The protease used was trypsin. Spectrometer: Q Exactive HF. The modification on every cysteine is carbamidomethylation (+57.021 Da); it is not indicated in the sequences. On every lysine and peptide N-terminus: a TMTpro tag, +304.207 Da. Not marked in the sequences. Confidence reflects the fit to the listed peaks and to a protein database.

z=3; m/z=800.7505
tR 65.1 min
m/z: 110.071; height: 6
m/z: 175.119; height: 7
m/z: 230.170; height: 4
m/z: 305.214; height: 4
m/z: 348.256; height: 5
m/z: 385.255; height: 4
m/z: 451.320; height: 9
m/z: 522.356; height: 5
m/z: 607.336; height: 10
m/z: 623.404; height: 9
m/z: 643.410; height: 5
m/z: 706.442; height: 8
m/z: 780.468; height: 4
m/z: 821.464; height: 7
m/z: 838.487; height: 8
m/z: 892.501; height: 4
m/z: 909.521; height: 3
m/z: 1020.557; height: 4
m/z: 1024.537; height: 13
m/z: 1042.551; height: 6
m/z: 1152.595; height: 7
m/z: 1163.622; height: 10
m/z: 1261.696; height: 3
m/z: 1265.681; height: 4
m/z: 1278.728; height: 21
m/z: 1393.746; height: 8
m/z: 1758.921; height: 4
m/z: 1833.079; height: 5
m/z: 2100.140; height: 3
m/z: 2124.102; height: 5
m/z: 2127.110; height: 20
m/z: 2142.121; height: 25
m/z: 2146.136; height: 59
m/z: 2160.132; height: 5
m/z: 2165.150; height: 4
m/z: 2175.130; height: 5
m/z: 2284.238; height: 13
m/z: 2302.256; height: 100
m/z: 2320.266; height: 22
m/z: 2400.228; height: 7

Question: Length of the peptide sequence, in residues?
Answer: It has 18 residues.

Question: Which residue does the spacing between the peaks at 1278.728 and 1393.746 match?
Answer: The residue matching the gap of 115.018 is aspartate (D), residue mass 115.027.

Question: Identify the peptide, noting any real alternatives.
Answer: AVS(ph)VHEDQLQAPAERPLR (0.99)

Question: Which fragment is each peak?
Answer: 110.071 is imm. H | 175.119 is y1 | 305.214 is intact tag | 348.256 is a1 | 385.255 is y3 | 643.410 is b4-H3PO4 | 780.468 is b5-H3PO4 | 821.464 is y7-NH3 | 838.487 is y7 | 892.501 is y8-NH3 | 909.521 is y8 | 1020.557 is y9-NH3 | 1024.537 is b7-H3PO4 | 1152.595 is b8-H3PO4 | 1261.696 is y11-NH3 | 1265.681 is b9-H3PO4 | 1278.728 is y11 | 1393.746 is y12 | 1758.921 is y15 | 2400.228 is precursor

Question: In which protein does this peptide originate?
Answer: Capping protein regulator and myosin 1 linker 2 (Carmil2, A0A8I6AF10), residues 1320 to 1337 (shared; other genes: 1).

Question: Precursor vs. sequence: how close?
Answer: Error in ppm: +0.6 (calculated m/z 800.7500).